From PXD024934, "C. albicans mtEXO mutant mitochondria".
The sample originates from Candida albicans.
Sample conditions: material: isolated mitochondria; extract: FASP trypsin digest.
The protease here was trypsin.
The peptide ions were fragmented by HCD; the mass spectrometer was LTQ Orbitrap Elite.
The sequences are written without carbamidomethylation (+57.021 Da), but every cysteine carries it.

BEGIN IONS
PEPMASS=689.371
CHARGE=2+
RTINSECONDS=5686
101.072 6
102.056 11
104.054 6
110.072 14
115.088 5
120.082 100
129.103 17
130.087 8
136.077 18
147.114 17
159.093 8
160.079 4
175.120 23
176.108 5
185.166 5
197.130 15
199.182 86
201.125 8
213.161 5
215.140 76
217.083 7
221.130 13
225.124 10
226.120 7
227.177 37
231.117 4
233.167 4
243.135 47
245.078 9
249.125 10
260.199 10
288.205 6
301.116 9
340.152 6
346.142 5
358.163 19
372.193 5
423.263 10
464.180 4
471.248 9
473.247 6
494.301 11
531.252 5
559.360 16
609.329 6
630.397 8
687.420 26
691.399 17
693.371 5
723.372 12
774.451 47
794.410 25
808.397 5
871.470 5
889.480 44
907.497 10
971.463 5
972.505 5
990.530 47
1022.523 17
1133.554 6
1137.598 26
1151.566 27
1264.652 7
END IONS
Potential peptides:
* ILEDLANDAYIK - very strong, 99%
Modified residues: none; Calculated monoisotopic mass: 1376.7187 Da; Explained intensity: 40%; Observed mass: 1376.727 Da; Order not shown by the fragments: none
What each peak is:
147.114	y_1
260.199	y_2
423.263	y_3
494.301	y_4
609.329	y_5
723.372	y_6
794.410	y_7
907.497	y_8
1022.523	y_9
1151.566	y_10
1264.652	y_11
227.177	b_2
471.248	b_4
129.103	y_1-18
130.087	y_1-17
889.480	y_8-18
1133.554	y_10-18
199.182	a_2
301.116	int. AND
340.152	int. LED-18
358.163	int. LED
464.180	int. NDAY
102.056	immonium E
136.077	immonium Y